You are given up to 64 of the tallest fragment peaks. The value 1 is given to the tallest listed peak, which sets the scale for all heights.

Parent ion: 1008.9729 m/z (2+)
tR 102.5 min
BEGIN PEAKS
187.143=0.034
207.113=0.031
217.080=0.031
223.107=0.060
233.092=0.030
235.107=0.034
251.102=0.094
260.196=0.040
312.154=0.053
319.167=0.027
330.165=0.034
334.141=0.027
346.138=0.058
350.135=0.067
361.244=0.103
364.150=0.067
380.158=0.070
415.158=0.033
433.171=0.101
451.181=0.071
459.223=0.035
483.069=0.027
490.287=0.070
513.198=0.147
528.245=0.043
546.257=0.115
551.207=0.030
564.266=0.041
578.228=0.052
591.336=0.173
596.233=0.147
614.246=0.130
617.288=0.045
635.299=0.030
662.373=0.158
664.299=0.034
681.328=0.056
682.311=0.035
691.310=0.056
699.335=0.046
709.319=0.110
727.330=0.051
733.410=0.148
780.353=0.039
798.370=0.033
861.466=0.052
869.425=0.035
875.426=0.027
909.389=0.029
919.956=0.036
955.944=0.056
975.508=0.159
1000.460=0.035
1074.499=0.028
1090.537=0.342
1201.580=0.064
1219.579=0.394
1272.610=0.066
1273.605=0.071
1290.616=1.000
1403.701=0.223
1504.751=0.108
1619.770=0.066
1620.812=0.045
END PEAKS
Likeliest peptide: YSFDTIAEDNQAATETLK
Conf.: 0.99
Other candidates: -
PTMs: none | Calculated monoisotopic mass: 2015.9324 Da | Error: -0.6 ppm | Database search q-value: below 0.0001 | Precursor neutral mass: 2015.931 Da | Order taken from the database: Y1-S2, L17-K18
Explained peaks: 1290.616 (y12), 1219.579 (y11), 1090.537 (y10), 1403.701 (y13), 591.336 (y5), 975.508 (y9), 662.373 (y6), 733.410 (y7), 513.198 (b4), 596.233 (b5-H2O), 614.246 (b5), 709.319 (b6-H2O), 1504.751 (y14), 361.244 (y3), 251.102 (b2), 451.181 (internal-SFDT), 1273.605 (y12-H2O isotope), 380.158 (b3-H2O), 490.287 (y4), 364.150 (internal-FDT), 350.135 (internal-SFD), 1272.610 (y12-H2O), 1619.770 (y15), 1201.580 (y11-H2O), 223.107 (a2), 346.138 (internal-FDT-H2O), 312.154 (internal-DTI-H2O), 861.466 (y8), 727.330 (b6), 699.335 (a6), 260.196 (y2), 780.353 (b7-H2O), 1000.460 (prec-NH3(2+)), 330.165 (internal-DTI), 235.107 (internal-SF), 798.370 (b7), 217.080 (internal-DT), 207.113 (internal-SF-CO), 233.092 (b2-H2O)

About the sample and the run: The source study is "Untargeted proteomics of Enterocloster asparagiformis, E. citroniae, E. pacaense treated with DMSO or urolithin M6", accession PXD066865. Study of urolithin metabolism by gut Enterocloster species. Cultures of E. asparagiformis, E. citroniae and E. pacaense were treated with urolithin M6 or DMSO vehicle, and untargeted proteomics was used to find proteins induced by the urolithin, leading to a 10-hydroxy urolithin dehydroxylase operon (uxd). Digestion enzyme: trypsin. MS instrument: Orbitrap Fusion.